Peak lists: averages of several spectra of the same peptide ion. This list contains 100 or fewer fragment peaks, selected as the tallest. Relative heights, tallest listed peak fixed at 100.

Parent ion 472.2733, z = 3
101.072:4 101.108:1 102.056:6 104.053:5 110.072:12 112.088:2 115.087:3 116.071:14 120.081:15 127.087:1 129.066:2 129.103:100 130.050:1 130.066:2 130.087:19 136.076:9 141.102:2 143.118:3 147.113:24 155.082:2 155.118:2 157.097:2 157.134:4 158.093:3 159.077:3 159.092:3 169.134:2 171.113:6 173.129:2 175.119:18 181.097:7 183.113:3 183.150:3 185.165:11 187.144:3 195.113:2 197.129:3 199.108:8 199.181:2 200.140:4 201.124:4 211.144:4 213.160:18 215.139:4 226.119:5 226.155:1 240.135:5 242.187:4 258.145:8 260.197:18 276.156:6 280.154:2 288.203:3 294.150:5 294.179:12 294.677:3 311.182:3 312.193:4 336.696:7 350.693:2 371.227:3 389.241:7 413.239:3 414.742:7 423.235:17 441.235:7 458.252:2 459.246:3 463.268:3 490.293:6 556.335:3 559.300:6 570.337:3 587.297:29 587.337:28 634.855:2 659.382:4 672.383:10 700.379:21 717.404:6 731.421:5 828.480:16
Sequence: PGRFELKPTLEK
Estimated confidence: 0.99
Other contenders: -
Calculated monoisotopic mass: 1413.7980 Da
Backbone bonds with an ion: 11 of 11
From protein: Cell division protein YtfB (ytfB, P39310)
Position in protein: 2-13
Protein's organism: Escherichia coli
Residues the ladder does not order: none
Identified fragments: 129.103: y1-H2O | 587.297: b5 | 587.337: y5 | 147.113: y1 | 700.379: b6 | 130.087: y1-NH3 | 828.480: b7 | 120.081: F immonium | 294.179: int PTL-H2O | 672.383: a6 | 258.145: y2-H2O | 441.235: int PTLE | 414.742: b7++ | 389.241: y3 | 490.293: y4 | 559.300: a5 | 276.156: y2 | 102.056: E immonium | 294.150: b5++ | 659.382: y11++ | 312.193: int PTL | 570.337: b10++ | 311.182: b3 | 463.268: b8++ | 371.227: y3-H2O | 155.082: b2 | 634.855: b11++ | 350.693: b6++ | 112.088: R-NH3 immonium | 458.252: b4 | 127.087: a2 | 101.108: K immonium

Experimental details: Origin (species): Escherichia coli. The data were collected using HCD fragmentation.